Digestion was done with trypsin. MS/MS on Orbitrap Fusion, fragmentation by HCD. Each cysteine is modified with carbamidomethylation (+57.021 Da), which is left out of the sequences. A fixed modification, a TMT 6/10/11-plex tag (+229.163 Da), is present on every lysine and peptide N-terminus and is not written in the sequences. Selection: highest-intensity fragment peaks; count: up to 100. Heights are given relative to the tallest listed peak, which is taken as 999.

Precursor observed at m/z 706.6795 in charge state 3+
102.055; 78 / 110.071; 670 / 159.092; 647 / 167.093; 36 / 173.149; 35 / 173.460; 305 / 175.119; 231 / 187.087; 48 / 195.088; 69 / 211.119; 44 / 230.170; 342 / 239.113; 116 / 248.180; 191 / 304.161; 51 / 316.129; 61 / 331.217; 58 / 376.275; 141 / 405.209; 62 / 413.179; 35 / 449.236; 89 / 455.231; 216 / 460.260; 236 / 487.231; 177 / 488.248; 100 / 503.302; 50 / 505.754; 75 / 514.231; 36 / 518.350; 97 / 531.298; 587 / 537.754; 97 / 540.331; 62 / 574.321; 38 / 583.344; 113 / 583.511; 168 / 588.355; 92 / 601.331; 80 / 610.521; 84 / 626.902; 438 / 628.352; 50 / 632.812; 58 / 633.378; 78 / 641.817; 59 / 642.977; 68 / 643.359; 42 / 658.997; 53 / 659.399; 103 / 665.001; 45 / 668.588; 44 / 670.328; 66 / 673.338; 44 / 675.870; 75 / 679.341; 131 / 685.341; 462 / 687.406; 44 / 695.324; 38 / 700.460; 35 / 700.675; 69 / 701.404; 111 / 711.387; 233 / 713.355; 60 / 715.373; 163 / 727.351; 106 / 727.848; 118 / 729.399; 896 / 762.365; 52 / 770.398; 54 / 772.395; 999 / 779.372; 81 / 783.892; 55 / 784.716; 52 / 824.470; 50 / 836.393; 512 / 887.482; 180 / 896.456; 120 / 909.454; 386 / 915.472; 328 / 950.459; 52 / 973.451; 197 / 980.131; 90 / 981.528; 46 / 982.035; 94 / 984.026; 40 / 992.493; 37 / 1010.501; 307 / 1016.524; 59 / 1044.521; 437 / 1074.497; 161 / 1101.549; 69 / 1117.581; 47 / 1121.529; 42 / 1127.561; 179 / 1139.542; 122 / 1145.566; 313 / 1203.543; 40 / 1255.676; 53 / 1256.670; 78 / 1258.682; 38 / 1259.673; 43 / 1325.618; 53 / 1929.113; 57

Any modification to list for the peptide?
Yep: oxidation on M13.

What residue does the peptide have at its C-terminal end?
R, arginine.

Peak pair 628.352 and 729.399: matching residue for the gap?
The distance between the peaks is 101.047, which fits the residue mass of threonine (T), 101.048.

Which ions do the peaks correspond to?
[(102.055, "imm(E)"), (110.071, "imm(H)"), (159.092, "imm(W)"), (167.093, "int. HG-CO"), (175.119, "y1"), (195.088, "int. HG"), (211.119, "int. TH-CO"), (230.170, "whole tag"), (239.113, "int. TH"), (304.161, "y2"), (316.129, "int. WE"), (331.217, "b1"), (405.209, "y3"), (455.231, "y8-CH4SO(2+)"), (460.260, "b2"), (487.231, "y8(2+)"), (488.248, "y4-CH4SO"), (503.302, "a3"), (505.754, "y9-CH4SO(2+)"), (514.231, "int. PTWE"), (531.298, "b3"), (537.754, "y9(2+)"), (601.331, "y5-CH4SO"), (628.352, "b4"), (632.812, "b9-H2O(2+)"), (641.817, "b9(2+)"), (670.328, "b10(2+)"), (685.341, "p-CH4SO(3+)"), (700.675, "p-H2O(3+)"), (701.404, "a5"), (711.387, "b5-H2O"), (715.373, "y6-CH4SO"), (727.351, "b11(2+)"), (727.848, "b11(2+) M+1"), (729.399, "b5"), (772.395, "y7-CH4SO"), (779.372, "y6"), (783.892, "b12(2+)"), (836.393, "y7"), (887.482, "a6"), (909.454, "y8-CH4SO"), (915.472, "b6"), (973.451, "y8"), (1010.501, "y9-CH4SO"), (1016.524, "a7"), (1044.521, "b7"), (1074.497, "y9"), (1117.581, "a8"), (1127.561, "b8-H2O"), (1139.542, "y10-CH4SO"), (1145.566, "b8"), (1203.543, "y10"), (1325.618, "y11-CH4SO")]

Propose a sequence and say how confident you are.
TEAPTWETHGNLM(ox)TER [high, 99%]

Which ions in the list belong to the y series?
y1, y2, y3, y6, y7, y8, y9 and y10.

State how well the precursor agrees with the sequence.
Error +5.5 ppm vs. calculated m/z 706.6756.

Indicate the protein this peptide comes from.
Nucleoporin NUP188 (NUP188, Q5SRE5), residues 183 to 198.